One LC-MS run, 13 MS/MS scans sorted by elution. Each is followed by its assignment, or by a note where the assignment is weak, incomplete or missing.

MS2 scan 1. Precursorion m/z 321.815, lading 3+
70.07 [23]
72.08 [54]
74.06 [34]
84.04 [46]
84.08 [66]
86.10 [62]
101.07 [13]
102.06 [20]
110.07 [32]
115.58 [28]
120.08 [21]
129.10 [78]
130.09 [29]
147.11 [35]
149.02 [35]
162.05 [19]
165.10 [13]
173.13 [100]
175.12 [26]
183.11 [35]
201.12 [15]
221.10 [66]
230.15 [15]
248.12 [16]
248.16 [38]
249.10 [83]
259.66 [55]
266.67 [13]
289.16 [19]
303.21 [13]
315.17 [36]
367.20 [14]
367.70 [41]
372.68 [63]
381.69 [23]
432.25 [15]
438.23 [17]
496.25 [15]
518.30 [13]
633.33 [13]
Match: QHW[Oxidation]TM[Oxidation]TK
Chance of being right: 0.45
Observed mass: 962.423 Da
Peak assignments: 74.06 (y1^2+), 84.04 (Imm-Q-17), 84.08 (Imm-K-17), 101.07 (a1), 110.07 (Imm-H), 115.58 (y2-18^2+), 129.10 (y1-18), 130.09 (y1-17), 147.11 (y1), 230.15 (y2-18), 248.12 (b2-18), 248.16 (y2), 249.10 (b2-17), 496.25 (y4)

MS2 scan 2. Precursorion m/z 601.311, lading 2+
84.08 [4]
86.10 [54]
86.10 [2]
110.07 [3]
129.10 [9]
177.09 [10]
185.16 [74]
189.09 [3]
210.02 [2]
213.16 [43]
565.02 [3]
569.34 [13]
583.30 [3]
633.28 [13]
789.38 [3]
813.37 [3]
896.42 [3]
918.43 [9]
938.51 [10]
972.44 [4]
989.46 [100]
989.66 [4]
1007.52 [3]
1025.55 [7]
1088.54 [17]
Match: IVAERPGTNSTG
Chance of being right: 0.99
Observed mass: 1200.607 Da
Peak assignments: 86.10 (Imm-L/I), 177.09 (y2), 185.16 (a2), 189.09 (int(ST)), 213.16 (b2), 569.34 (b5), 633.28 (y7), 789.38 (y8), 918.43 (y9), 938.51 (b9), 972.44 (y10-17), 989.46 (y10), 1007.52 (b10-18), 1025.55 (b10), 1088.54 (y11)

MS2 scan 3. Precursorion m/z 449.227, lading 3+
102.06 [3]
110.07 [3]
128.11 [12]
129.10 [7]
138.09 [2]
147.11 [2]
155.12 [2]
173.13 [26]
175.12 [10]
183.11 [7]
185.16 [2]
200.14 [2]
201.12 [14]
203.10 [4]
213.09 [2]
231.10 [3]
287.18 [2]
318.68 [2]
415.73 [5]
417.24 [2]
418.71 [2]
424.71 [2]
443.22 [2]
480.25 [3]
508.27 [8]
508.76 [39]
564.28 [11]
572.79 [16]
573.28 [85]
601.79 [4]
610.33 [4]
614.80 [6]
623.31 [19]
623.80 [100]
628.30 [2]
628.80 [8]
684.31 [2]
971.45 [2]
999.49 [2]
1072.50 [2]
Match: VTEGQ[Deamidated]QERLER
Chance of being right: 0.95
Observed mass: 1344.659 Da
Peak assignments: 102.06 (Imm-E), 173.13 (a2), 175.12 (y1), 183.11 (b2-18), 201.12 (b2), 203.10 (int(TE-28)), 213.09 (int(TE-18)), 231.10 (int(TE)), 287.18 (y4^2+), 415.73 (y6^2+), 417.24 (y3), 443.22 (parent-18^3+), 480.25 (y7^2+), 508.76 (y8^2+), 564.28 (y9-18^2+), 573.28 (y9^2+), 614.80 (y10-18^2+), 623.80 (y10^2+), 999.49 (y8-17)

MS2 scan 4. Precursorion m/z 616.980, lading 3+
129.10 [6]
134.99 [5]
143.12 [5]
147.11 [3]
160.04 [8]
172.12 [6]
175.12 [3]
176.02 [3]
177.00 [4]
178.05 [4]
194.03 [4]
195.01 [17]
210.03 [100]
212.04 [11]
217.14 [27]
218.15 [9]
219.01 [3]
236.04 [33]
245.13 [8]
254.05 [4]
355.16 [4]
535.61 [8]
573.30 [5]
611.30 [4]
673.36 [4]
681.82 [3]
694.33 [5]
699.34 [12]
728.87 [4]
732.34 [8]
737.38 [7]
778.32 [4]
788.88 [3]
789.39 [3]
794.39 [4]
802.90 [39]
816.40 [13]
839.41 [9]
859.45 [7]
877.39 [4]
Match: AVTLTNGESSRESGGNLR with an M+1 precursor
Chance of being right: 0.85
Observed mass: 1847.918 Da (M+1 peak)
Peak assignments: 143.12 (a2), 175.12 (y1), 681.82 (y13^2+), 732.34 (y14^2+), 788.88 (y15^2+), 789.39 (y15^2+ 13C), 839.41 (y16^2+)

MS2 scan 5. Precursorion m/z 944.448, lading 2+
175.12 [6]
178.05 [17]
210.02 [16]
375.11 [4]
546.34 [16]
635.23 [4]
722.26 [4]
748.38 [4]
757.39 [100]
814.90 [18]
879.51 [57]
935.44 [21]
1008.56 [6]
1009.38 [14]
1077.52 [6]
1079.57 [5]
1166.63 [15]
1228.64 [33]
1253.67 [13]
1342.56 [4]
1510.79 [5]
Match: SGDDPYSSAEPHVSGVKR
Chance of being right: 0.90
Observed mass: 1886.881 Da
Peak assignments: 175.12 (y1), 375.11 (b4), 546.34 (y5), 635.23 (b6), 722.26 (b7), 748.38 (y14-18^2+), 757.39 (y14^2+), 814.90 (y15^2+), 879.51 (y8), 935.44 (parent-18^2+), 1008.56 (y9), 1009.38 (b10), 1166.63 (y11), 1253.67 (y12), 1342.56 (b13)

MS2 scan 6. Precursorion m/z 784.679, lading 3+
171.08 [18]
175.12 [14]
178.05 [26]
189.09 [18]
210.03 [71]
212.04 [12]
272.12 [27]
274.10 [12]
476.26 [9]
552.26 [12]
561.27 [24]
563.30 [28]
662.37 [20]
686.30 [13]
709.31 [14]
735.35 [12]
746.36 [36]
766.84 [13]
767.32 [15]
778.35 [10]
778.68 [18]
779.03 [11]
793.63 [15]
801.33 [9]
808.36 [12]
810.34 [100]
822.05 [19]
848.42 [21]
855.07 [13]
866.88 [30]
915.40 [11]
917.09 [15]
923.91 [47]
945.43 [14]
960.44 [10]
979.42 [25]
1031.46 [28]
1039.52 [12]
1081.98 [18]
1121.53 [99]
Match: STTSQNISDENQTHEMIMER with an M+1 precursor
Chance of being right: 0.99
Observed mass: 2351.015 Da (M+1 peak)
Peak assignments: 171.08 (b2-18), 175.12 (y1), 189.09 (b2), 272.12 (b3-18), 709.31 (y11^2+), 801.33 (y13-18^2+), 808.36 (y6), 810.34 (y13^2+), 866.88 (y14^2+), 915.40 (y15-17^2+), 923.91 (y15^2+), 945.43 (y7), 979.42 (y16-17^2+), 1031.46 (y17^2+), 1081.98 (y18^2+)

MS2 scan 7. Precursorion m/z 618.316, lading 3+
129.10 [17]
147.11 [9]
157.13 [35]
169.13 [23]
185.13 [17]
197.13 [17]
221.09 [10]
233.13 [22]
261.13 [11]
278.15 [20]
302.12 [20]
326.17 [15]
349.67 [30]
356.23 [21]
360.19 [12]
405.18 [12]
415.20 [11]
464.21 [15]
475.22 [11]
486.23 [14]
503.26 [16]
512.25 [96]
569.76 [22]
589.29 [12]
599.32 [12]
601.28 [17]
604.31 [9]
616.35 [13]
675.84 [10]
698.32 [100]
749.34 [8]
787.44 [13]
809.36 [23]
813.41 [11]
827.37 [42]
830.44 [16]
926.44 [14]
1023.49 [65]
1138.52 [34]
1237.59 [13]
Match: [Carbamyl]-ALKM[Oxidation]IVDPVEPHGEMK
Chance of being right: 0.60
Alternatives: ALK[Carbamyl]M[Oxidation]IVDPVEPHGEMK 0.25
Localization is not certain.
Observed mass: 1851.926 Da
Peak assignments (first sequence): 129.10 (y1-18), 147.11 (y1), 169.13 (int(PV-28)), 197.13 (int(PV)), 261.13 (y2-17), 278.15 (y2), 326.17 (int(PVE)), 349.67 (y6^2+), 356.23 (b3), 360.19 (int(M[Oxidation]IV)), 405.18 (y7-18^2+), 475.22 (int(M[Oxidation]IVD)), 486.23 (b4-17), 503.26 (b4), 512.25 (y9^2+), 569.76 (y10^2+), 599.32 (b5-17), 601.28 (y5), 616.35 (b5), 675.84 (y12^2+), 698.32 (y6), 809.36 (y7-18), 813.41 (y14^2+), 827.37 (y7), 830.44 (b7), 926.44 (y8), 1023.49 (y9), 1138.52 (y10), 1237.59 (y11)

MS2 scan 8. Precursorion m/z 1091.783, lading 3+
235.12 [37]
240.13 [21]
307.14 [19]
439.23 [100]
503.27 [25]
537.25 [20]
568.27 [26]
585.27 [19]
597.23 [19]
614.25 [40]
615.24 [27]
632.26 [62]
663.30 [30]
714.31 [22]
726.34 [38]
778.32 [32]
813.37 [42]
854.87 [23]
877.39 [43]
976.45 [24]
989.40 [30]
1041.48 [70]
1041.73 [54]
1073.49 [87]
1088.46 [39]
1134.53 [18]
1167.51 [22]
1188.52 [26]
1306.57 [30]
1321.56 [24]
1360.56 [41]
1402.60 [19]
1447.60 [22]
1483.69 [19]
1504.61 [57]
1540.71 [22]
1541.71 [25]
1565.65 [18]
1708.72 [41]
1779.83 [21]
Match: QGSGSSQPMEVQEGYGFGSGDDPYSSAEPHVS
Chance of being right: 0.90
Observed mass: 3272.327 Da
Peak assignments: 235.12 (int(PH)), 439.23 (y4), 537.25 (y10^2+), 568.27 (y5), 585.27 (int(PMEVQ)), 614.25 (b7-18), 615.24 (b7-17), 632.26 (b7), 714.31 (int(PMEVQE)), 726.34 (y7), 813.37 (y8), 854.87 (y17^2+), 976.45 (y9), 989.40 (b10), 1073.49 (y10), 1088.46 (b11), 1188.52 (y11), 1321.56 (y25^2+), 1360.56 (y13), 1402.60 (b14), 1447.60 (y14), 1504.61 (y15), 1565.65 (b15), 1708.72 (y17)

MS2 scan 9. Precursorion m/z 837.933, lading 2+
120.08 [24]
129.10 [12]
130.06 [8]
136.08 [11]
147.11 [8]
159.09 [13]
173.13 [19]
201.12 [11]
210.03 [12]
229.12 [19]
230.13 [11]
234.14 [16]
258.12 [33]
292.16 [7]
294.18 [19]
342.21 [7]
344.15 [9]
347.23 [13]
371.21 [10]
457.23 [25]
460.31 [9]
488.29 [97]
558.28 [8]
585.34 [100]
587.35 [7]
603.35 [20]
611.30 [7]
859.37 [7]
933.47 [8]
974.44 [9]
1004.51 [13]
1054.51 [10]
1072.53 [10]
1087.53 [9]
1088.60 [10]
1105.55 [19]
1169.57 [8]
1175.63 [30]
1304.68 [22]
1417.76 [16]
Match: LDLDLTADSQPP[Oxidation]VFK
Chance of being right: 0.45
Alternatives: LDLDLTADSQP[Oxidation]PVFK 0.30
Localization is not certain.
Observed mass: 1673.851 Da
Peak assignments (first sequence): 120.08 (Imm-F), 129.10 (y1-18), 147.11 (y1), 201.12 (a2), 229.12 (b2), 294.18 (y2), 342.21 (b3), 344.15 (int(DLD)), 457.23 (b4), 488.29 (y4-18), 603.35 (y5), 933.47 (y8), 1004.51 (y9), 1054.51 (b10-18), 1072.53 (b10), 1087.53 (y10-18), 1105.55 (y10), 1169.57 (b11)

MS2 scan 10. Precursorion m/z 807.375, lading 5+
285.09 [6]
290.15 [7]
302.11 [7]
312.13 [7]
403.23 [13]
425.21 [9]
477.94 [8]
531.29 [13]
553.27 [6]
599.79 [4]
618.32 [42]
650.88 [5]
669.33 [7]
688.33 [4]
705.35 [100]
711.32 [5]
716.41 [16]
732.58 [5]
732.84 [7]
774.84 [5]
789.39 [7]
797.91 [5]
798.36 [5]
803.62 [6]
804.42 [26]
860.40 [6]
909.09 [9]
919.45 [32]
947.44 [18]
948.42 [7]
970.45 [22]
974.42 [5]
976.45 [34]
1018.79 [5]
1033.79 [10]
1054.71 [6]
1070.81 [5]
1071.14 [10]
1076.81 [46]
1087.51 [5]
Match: SSHLQQDVSEVSHC[Carbamidomethyl]THDLLHATLEDSWDVSSQLDR with an M+1 precursor
Chance of being right: 0.90
Observed mass: 4031.839 Da (M+1 peak)
Peak assignments: 290.15 (y2), 312.13 (b3), 403.23 (y3), 425.21 (b4), 531.29 (y4), 553.27 (b5), 618.32 (y5), 688.33 (y6-17), 705.35 (y6), 804.42 (y7), 909.09 (b24^3+), 919.45 (y8), 947.44 (b25^3+), 974.42 (b17^2+), 976.45 (b26^3+), 1076.81 (b28^3+), 1087.51 (b19^2+)

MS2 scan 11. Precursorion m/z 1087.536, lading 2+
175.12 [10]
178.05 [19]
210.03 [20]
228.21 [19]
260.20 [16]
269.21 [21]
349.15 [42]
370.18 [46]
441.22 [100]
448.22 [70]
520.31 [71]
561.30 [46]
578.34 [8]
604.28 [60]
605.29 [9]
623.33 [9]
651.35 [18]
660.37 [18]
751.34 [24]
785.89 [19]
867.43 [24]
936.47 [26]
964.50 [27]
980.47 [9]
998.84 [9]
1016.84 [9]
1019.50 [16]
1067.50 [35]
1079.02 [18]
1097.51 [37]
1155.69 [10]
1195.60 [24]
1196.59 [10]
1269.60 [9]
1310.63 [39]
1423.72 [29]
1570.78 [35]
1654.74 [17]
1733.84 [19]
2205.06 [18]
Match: C[Pyro-carbamidomethyl]LLAYFLDKSAEEMPYLK
Chance of being right: 0.70
Observed mass: 2173.057 Da
Peak assignments: 260.20 (y2), 370.18 (b3), 441.22 (b4), 520.31 (y4), 604.28 (b5), 651.35 (y5), 751.34 (b6), 785.89 (y13^2+), 867.43 (y14^2+), 980.47 (y8), 1067.50 (y9), 1079.02 (parent-17^2+), 1195.60 (y10), 1310.63 (y11), 1423.72 (y12), 1570.78 (y13), 1654.74 (b14), 1733.84 (y14)

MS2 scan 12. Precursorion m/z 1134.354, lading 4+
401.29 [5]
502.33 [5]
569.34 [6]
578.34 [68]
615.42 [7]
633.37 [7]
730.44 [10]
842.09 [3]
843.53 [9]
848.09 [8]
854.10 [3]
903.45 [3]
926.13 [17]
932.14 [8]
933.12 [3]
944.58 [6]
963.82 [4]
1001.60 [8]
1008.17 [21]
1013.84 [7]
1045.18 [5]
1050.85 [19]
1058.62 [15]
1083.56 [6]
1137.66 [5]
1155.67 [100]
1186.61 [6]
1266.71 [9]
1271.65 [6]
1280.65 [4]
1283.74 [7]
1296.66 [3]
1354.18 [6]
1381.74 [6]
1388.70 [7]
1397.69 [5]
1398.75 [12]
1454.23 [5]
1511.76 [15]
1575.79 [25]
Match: VLLALFC[Carbamidomethyl]HEPC[Carbamidomethyl]RPLHQLATDSTFSLDQPGGTLDLTLIRAR with an M+2 precursor
Chance of being right: 0.55
Observed mass: 4533.387 Da (M+2 peak)
Peak assignments: 854.10 (b22^3+), 932.14 (b24^3+), 1008.17 (b26^3+), 1050.85 (b27^3+), 1083.56 (b9), 1186.61 (b20^2+), 1271.65 (b22-18^2+), 1280.65 (b22^2+), 1354.18 (b23^2+), 1388.70 (b24-18^2+), 1397.69 (b24^2+), 1454.23 (b25^2+), 1511.76 (b26^2+), 1575.79 (b27^2+)

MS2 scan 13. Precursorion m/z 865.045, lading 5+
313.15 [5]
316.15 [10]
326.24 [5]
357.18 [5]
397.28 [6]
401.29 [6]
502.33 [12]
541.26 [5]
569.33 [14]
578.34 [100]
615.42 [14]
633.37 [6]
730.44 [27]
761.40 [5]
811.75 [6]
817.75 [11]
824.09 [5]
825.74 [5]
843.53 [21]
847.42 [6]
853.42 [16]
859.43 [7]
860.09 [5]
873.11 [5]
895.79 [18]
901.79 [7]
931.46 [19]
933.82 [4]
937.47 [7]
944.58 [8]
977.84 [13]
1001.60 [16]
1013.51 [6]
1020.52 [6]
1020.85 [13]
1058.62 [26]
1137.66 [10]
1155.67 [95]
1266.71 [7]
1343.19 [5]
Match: VLLALFC[Carbamidomethyl]H[Oxidation]EPC[Carbamidomethyl]RPLHQLATDSTFSLDQPGGTLDLTLIR
Chance of being right: 0.15
Alternatives: VLLALFC[Carbamidomethyl]HEPC[Carbamidomethyl]RPLH[Oxidation]QLATDSTFSLDQPGGTLDLTLIR 0.15; VLLALFC[Carbamidomethyl]HEP[Oxidation]C[Carbamidomethyl]RPLHQLATDSTFSLDQPGGTLDLTLIR 0.05
Localization is not certain.
Observed mass: 4320.189 Da
Peak assignments (first sequence): 313.15 (int(PGGT)), 316.15 (int(SLD)), 326.24 (b3), 357.18 (int(LDQ)), 397.28 (b4), 401.29 (y3), 502.33 (y4), 541.26 (int(PGGTLD)), 569.33 (y11-18^2+), 578.34 (y11^2+), 615.42 (y5), 633.37 (y12-18^2+), 730.44 (y6), 825.74 (b21^3+), 843.53 (y7), 853.42 (b14-17^2+), 859.43 (b22^3+), 937.47 (b24^3+), 944.58 (y8), 1001.60 (y9), 1013.51 (b26^3+), 1058.62 (y10), 1137.66 (y11-18), 1155.67 (y11), 1266.71 (y12-17)

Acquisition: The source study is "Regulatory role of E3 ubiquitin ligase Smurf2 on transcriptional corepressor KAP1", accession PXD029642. The sample analysed here came from Homo sapiens. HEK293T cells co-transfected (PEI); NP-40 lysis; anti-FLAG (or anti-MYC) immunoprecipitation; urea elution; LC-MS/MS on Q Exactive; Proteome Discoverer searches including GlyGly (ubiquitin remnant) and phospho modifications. Recorded for this sample: strain: HEK293T; material: cells; genotype: FLAG-KAP1 overexpression. Digestion: trypsin. Instrument used: Q Exactive. Fragmentation used: HCD.